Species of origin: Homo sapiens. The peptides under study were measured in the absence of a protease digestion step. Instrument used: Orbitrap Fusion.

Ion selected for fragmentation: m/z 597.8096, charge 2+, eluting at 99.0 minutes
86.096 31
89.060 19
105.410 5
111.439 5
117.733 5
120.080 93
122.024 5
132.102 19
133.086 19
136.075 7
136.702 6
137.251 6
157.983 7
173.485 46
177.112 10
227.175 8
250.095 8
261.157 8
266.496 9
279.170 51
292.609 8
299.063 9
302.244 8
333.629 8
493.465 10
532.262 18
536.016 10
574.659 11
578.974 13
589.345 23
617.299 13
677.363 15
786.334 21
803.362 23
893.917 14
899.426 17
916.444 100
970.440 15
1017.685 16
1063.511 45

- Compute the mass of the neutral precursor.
  1193.605 Da [(m/z − 1.00728) × 2].

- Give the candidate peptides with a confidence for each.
  LLENM(ox)EGLFL
Confidence: 99%

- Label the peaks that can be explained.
  y1 at 132.102 | y2 at 279.170 | b2 at 227.175 | b5 at 617.299 | b7 at 803.362 | b8 at 916.444 | b9 at 1063.511 | y2-H2O at 261.157 | b7-NH3 at 786.334 | b8-NH3 at 899.426 | Imm-L/I at 86.096 | Imm-F at 120.080

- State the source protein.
  Coatomer subunit zeta-1 (COPZ1, P61923), residues 114 to 123.

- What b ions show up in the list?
  b2, b5, b7, b8 and b9.